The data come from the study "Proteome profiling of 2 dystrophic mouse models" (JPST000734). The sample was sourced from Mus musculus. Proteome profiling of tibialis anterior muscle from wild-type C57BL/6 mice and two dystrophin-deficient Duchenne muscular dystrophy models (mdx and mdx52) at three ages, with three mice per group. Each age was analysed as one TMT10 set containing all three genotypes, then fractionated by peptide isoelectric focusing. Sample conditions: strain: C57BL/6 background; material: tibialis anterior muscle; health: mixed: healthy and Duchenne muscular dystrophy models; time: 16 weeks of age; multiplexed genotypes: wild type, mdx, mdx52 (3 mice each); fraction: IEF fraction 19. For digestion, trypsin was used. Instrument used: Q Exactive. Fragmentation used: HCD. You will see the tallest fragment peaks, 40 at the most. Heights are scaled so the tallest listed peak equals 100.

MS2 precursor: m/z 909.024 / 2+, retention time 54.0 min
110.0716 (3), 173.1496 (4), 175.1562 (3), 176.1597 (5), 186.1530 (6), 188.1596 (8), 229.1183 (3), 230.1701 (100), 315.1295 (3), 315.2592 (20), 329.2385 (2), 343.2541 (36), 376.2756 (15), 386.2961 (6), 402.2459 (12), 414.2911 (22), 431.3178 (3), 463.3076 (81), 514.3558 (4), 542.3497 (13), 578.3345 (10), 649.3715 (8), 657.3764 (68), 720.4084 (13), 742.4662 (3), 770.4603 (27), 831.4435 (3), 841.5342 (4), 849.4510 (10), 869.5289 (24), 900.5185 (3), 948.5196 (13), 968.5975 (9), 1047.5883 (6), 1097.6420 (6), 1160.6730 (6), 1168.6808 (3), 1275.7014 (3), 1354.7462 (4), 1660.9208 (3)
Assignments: internal-DL at 229.1183 | intact tag at 230.1701 | internal-AQD at 315.1295 | a1 at 315.2592 | b1 at 343.2541 | y1 at 376.2756 | a2 at 386.2961 | b2 at 414.2911 | y2 at 463.3076 | a3 at 514.3558 | b3 at 542.3497 | y3 at 578.3345 | y4 at 649.3715 | b4 at 657.3764 | y5 at 720.4084 | a5 at 742.4662 | b5 at 770.4603 | y6-H2O at 831.4435 | a6 at 841.5342 | y6 at 849.4510 | b6 at 869.5289 | p-NH3^2+ at 900.5185 | y7 at 948.5196 | b7 at 968.5975 | y8 at 1047.5883 | b8 at 1097.6420 | y9 at 1160.6730 | b9 at 1168.6808 | y10 at 1275.7014 | b11 at 1354.7462
Putative peptide: (tmt)-LAQDLVVEAADSK(tmt)
Confidence in the match: 99%
Modified residues: a TMT 6/10/11-plex tag on the N-terminus and a TMT 6/10/11-plex tag on K13
Bonds covered: 12 of 12
Protein match: Dystonin (Dst, Q91ZU6)
Protein positions: 5055-5067
Species: Mus musculus
Residues whose order the peaks leave open: none